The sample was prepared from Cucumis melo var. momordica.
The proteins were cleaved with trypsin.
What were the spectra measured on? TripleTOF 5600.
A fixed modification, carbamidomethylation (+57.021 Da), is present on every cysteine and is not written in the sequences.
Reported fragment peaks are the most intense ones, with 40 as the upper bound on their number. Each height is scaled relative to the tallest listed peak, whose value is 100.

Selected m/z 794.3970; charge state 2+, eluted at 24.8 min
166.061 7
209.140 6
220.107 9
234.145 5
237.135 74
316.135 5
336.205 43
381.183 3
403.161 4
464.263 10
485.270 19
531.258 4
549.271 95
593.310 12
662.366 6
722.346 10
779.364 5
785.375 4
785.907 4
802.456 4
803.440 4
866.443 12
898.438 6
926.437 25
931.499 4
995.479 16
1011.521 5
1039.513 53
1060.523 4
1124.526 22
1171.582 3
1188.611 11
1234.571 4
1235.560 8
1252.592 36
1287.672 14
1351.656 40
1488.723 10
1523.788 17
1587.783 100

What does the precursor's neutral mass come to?
1586.779 Da. Working: subtract the proton mass 1.00728 from the m/z, then multiply by 2.

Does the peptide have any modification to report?
Yes. Present: oxidation on M12.

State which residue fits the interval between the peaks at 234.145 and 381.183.
Here the gap is 147.038, a match for methionine (M) with oxidation with its residue mass of 147.035.

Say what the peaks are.
y2 at 234.145; y3 at 381.183; y5 at 549.271; y6 at 662.366; y8 at 866.443; y9 at 995.479; y10 at 1124.526; y11 at 1252.592; y12 at 1351.656; y13 at 1488.723; b2 at 237.135; b3 at 336.205; b4 at 464.263; b5 at 593.310; b6 at 722.346; b7 at 779.364; b8 at 926.437; b9 at 1039.513; y5-CH4SO at 485.270; y5-H2O at 531.258; y11-H2O at 1234.571; y11-NH3 at 1235.560; a2 at 209.140; a8 at 898.438; a9 at 1011.521; precursor-H2O++ at 785.375; precursor at 1587.783; int. PAM(ox) at 316.135

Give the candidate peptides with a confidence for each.
VHVQEEGFIPAM(ox)SK [0.99]

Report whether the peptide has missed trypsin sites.
Zero missed sites.

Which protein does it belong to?
Protein SIEVE ELEMENT OCCLUSION B (E6C27_scaffold501G001880, A0A5A7V141), residues 647 to 660.

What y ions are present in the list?
y2, y3, y5, y6, y8, y9, y10, y11, y12 and y13.